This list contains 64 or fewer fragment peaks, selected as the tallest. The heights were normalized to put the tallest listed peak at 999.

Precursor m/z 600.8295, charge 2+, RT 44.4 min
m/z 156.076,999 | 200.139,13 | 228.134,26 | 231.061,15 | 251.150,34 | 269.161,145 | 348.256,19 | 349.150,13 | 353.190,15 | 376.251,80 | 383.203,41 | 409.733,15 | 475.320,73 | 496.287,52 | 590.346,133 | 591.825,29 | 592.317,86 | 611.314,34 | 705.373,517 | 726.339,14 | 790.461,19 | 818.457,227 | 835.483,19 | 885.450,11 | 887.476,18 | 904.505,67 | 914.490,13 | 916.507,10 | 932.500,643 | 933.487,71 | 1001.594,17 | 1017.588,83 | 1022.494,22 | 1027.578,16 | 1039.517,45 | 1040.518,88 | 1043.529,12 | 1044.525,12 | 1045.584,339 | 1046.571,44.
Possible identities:
#1 [TMTpro]-AVDDLNLH | 99%
PTMs: a TMTpro tag on the N-terminus | Elemental formula: C46[13C]7H86N12[15N]2O17 | Calculated mass: 1199.6471 Da | Cleavages seen: 7 of 7 | Cleavage: one end was not made by the enzyme | Order not shown by the fragments: none
Labelled peaks:
156.076  y1
200.139  internal LN-CO
228.134  internal LN
231.061  internal DD
251.150  y2-H2O
269.161  y2
348.256  a1
376.251  b1
383.203  y3
475.320  b2
496.287  y4
590.346  b3
591.825  parent-H2O(2+)
592.317  parent-NH3(2+)
611.314  y5
705.373  b4
726.339  y6
790.461  a5
818.457  b5
904.505  a6
914.490  b6-H2O
932.500  b6
1017.588  a7
1027.578  b7-H2O
1045.584  b7

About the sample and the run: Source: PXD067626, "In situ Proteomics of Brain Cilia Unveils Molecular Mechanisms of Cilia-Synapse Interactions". organism=Mus musculus. The sample: extract: streptavidin-enriched biotinylated proteins; fraction: fraction 2. Peptides were produced with trypsin as the protease. The experiment used HCD for fragmentation.